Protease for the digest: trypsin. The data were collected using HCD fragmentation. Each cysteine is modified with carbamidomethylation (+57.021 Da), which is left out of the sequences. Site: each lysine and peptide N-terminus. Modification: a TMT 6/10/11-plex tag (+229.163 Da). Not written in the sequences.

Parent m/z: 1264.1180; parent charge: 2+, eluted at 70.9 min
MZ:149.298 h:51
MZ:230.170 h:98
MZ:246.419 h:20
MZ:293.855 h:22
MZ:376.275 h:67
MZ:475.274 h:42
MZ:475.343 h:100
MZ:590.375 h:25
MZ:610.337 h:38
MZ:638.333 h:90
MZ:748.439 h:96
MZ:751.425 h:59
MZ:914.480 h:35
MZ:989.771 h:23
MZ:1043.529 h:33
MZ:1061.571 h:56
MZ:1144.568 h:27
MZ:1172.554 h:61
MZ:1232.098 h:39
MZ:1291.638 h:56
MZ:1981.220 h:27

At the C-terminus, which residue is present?
K, that is, lysine.

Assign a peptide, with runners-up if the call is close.
TGSYIYEEFM[Oxidation]PTDGTDVK [confident, 99%]

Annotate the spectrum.
cleaved tag (230.170); y1 (376.275); b3 (475.274); y2 (475.343); y3 (590.375); a4 (610.337); b4 (638.333); y5 (748.439); b5 (751.425); b6 (914.480); b7 (1043.529); y8 (1061.571); a8 (1144.568); b8 (1172.554)

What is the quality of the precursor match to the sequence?
By calculation the m/z is 1264.1194, which means an error of -1.1 ppm.

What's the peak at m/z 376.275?
m/z 376.275 = y1; the last residue (K), charge 1+.